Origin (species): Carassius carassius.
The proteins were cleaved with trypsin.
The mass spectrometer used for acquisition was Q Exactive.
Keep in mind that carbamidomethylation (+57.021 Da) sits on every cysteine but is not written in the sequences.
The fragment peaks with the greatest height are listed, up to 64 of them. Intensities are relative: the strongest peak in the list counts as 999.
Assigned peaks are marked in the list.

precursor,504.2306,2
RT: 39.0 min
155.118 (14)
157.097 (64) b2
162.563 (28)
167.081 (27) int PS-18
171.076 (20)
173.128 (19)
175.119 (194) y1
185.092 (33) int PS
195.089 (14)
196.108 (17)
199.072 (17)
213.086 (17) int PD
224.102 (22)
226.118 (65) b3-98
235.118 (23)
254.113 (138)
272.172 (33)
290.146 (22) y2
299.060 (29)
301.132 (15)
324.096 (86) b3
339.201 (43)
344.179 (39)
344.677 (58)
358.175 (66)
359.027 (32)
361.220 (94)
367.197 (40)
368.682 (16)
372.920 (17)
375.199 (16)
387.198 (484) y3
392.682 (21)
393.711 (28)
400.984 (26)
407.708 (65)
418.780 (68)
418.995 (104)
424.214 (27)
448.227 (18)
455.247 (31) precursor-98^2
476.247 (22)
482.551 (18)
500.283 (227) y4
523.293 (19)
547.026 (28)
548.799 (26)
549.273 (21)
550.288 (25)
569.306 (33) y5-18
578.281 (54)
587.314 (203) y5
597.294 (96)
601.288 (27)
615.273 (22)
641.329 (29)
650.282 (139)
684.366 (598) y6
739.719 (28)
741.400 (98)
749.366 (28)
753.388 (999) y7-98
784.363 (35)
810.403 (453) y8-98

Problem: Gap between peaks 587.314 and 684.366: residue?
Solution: Delta = 97.052; match: proline (P) (residue mass 97.053).

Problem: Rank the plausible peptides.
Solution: VGS(+79.97)PSLPDR
Chance of being right: 0.99

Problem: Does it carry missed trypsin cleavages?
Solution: The peptide contains none.